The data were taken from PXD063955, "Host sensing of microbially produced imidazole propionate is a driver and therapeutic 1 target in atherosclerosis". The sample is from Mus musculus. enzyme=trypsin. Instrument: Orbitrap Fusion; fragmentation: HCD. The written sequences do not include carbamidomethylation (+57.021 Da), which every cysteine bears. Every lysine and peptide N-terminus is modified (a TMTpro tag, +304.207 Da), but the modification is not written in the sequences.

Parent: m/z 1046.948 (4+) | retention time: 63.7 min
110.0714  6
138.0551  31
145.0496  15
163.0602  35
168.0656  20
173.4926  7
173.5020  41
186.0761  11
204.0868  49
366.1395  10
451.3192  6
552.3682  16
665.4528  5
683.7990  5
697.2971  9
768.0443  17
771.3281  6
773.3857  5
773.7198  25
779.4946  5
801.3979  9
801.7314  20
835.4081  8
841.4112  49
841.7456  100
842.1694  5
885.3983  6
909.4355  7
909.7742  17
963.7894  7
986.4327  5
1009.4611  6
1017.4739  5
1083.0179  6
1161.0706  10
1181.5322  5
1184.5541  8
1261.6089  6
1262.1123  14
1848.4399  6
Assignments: [(841.7456, "Y1^3 isotope"), (204.0868, "ox HexNAc"), (841.4112, "Y1^3"), (138.0551, "ox HexNAc fragment"), (773.7198, "Y0^3"), (168.0656, "ox HexNAc-2H2O"), (552.3682, "y2"), (1262.1123, "Y1^2 isotope"), (186.0761, "ox HexNAc-H2O"), (366.1395, "ox HexHexNAc"), (697.2971, "b9^2"), (451.3192, "y1"), (1261.6089, "Y1^2"), (110.0714, "immonium H"), (1009.4611, "b6"), (665.4528, "y3"), (779.4946, "y4")]
What it could be:
* DTCAQECSHFN(+1864.63)LTK at M+1 - good
Calculated mass: 4182.7622 Da
Cleavages seen: 6 of 13
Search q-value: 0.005
From protein: Integrin beta-1 (Itgb1, P09055)
Order not fixed by the main ion series: D1-E6, C7-H9